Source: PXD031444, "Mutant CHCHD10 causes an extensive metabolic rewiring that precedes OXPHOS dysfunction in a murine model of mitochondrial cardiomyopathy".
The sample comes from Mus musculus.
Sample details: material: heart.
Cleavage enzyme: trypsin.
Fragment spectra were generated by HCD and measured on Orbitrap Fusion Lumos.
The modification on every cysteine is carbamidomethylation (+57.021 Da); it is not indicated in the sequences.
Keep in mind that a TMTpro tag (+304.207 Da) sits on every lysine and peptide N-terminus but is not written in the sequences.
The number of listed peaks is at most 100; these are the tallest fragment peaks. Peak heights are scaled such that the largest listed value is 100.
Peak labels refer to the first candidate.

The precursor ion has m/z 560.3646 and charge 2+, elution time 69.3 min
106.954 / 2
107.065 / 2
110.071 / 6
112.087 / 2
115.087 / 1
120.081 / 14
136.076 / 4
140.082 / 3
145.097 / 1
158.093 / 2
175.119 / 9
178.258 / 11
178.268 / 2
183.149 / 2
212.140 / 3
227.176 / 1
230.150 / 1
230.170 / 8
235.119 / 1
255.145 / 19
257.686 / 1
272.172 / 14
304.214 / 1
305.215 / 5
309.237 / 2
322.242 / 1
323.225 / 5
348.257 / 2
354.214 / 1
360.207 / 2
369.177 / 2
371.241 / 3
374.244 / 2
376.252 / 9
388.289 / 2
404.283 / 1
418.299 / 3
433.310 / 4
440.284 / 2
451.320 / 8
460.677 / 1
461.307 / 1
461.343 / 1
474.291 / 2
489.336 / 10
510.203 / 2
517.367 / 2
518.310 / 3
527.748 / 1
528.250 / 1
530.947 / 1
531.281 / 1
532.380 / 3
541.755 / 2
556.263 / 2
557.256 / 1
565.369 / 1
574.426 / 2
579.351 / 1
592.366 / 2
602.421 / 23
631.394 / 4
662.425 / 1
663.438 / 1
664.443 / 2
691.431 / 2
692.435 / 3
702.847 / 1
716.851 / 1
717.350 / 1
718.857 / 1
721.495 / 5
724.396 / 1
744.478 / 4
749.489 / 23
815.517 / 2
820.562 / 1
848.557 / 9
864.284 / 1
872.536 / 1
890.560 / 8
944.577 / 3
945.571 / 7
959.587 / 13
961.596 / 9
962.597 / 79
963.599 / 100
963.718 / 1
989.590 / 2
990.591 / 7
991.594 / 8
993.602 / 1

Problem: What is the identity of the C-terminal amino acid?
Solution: Arginine (R).

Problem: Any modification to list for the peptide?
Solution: Nope.

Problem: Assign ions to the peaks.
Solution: 175.12 (y1); 272.17 (y2); 371.24 (y3); 518.31 (y4); 631.39 (y5); 744.48 (y6); 376.25 (b1); 489.34 (b2); 602.42 (b3); 749.49 (b4); 848.56 (b5); 158.09 (y1-NH3); 255.15 (y2-NH3); 354.21 (y3-NH3); 348.26 (a1); 461.34 (a2); 574.43 (a3); 721.50 (a4); 820.56 (a5); 374.24 (int LLF); 112.09 (imm(R-NH3)); 120.08 (imm(F)); 305.22 (cleaved tag)

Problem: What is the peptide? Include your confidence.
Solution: ALLFVPR (confident)

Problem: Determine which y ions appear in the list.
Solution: y1, y2, y3, y4, y5 and y6.

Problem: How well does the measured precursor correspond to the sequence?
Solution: The expected m/z is 560.3641, making the error +0.9 ppm.

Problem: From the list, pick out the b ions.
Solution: b1, b2, b3, b4 and b5.

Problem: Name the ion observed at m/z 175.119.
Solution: The identity of the m/z 175.119 peak is y1: the last residue (R), charge 1+.